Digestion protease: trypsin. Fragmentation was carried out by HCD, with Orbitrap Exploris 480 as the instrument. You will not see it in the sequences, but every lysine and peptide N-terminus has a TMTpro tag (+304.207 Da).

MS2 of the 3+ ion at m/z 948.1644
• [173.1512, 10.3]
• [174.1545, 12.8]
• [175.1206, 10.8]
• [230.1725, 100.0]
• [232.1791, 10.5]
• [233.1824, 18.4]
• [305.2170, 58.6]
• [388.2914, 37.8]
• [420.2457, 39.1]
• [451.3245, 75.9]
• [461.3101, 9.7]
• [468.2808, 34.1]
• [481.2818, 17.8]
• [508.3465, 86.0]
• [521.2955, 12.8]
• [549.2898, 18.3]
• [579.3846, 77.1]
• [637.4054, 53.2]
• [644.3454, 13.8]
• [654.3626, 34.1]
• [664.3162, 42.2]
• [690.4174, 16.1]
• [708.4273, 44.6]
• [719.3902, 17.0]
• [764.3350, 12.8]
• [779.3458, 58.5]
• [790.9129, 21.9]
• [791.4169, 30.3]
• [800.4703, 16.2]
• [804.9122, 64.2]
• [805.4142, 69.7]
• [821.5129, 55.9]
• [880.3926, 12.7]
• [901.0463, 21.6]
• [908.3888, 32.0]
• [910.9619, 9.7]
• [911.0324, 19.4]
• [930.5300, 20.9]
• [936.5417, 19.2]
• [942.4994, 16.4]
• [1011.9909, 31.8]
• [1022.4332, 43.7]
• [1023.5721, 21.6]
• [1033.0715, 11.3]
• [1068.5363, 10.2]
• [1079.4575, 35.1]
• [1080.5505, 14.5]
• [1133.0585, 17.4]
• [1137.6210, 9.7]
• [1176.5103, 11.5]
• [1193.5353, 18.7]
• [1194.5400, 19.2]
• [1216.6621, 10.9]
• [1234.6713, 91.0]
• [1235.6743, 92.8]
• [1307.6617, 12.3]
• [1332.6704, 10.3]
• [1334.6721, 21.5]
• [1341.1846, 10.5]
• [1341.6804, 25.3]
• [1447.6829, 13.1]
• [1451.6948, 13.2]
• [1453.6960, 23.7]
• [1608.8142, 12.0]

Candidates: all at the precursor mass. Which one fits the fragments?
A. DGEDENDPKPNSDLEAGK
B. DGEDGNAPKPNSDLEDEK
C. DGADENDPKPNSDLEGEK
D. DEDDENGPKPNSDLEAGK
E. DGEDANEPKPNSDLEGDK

Choose D, DEDDENGPKPNSDLEAGK. A count of matched b and y ions gives 14 for A, 3 for B, 2 for C, 20 for D and 2 for E.

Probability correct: 0.99
What each peak is:
m/z 451.3245: y1
m/z 508.3465: y2
m/z 579.3846: y3
m/z 708.4273: y4
m/z 821.5129: y5
m/z 936.5417: y6
m/z 1023.5721: y7
m/z 1137.6210: y8
m/z 1234.6713: y9
m/z 911.0324: y12++
m/z 420.2457: b1
m/z 549.2898: b2
m/z 664.3162: b3
m/z 779.3458: b4
m/z 908.3888: b5
m/z 1022.4332: b6
m/z 1079.4575: b7
m/z 1176.5103: b8
m/z 1608.8142: b9
m/z 804.9122: b9++
m/z 690.4174: y4-H2O
m/z 1216.6621: y9-H2O
m/z 521.2955: a2
m/z 880.3926: a5
m/z 305.2170: cleaved tag
m/z 805.4142: b9++ isotope
m/z 1235.6743: y9 isotope